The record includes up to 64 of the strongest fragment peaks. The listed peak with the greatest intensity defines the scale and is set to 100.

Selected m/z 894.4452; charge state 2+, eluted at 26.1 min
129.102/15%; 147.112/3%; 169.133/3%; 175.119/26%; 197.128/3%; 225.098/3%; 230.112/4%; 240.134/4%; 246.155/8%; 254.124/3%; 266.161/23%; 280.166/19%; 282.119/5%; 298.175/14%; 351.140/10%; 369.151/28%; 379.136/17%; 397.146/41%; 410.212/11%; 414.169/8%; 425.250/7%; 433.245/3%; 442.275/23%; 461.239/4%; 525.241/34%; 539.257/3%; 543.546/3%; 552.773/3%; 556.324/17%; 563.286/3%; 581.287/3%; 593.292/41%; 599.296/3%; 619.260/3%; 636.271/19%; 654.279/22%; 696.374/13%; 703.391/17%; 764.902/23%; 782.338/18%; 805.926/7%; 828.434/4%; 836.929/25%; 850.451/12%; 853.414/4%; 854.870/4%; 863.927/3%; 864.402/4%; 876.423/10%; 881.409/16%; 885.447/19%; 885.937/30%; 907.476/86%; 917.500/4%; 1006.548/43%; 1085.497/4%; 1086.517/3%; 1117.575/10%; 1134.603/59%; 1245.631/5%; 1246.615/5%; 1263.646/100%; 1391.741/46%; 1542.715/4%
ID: DGSHKEQVGFFNPVAR
How sure: almost certain
Modifications: none
Calculated mass: 1786.8751 Da
Error: +0.4 ppm
Explained intensity: 82%
Bonds covered: 13 of 15
Order not shown by the fragments: G2-S3, P13-V14
Explained peaks: 1263.646 = y11, 907.476 = y8, 1134.603 = y10, 1391.741 = y12, 1006.548 = y9, 397.146 = b4, 525.241 = b5, 885.937 = precursor-NH3++, 369.151 = a4, 175.119 = y1, 836.929 = y15++, 266.161 = HK internal, 764.902 = y13++, 442.275 = y4, 654.279 = b6, 885.447 = precursor-H2O++, 636.271 = b6-H2O, 782.338 = b7, 379.136 = b4-H2O, 556.324 = y5, 703.391 = y6, 881.409 = b8, 696.374 = y12++, 850.451 = y7, 410.212 = GSHK internal, 1117.575 = y10-NH3, 246.155 = y2, 425.250 = y4-NH3, 282.119 = GSH internal, 1245.631 = y11-H2O, 1246.615 = y11-NH3, 1085.497 = b10, 1542.715 = b14, 853.414 = a8, 169.133 = PV-CO internal, 197.128 = PV internal, 225.098 = SH internal

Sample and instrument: Protein digestion was performed with trypsin. Instrument: Q Exactive.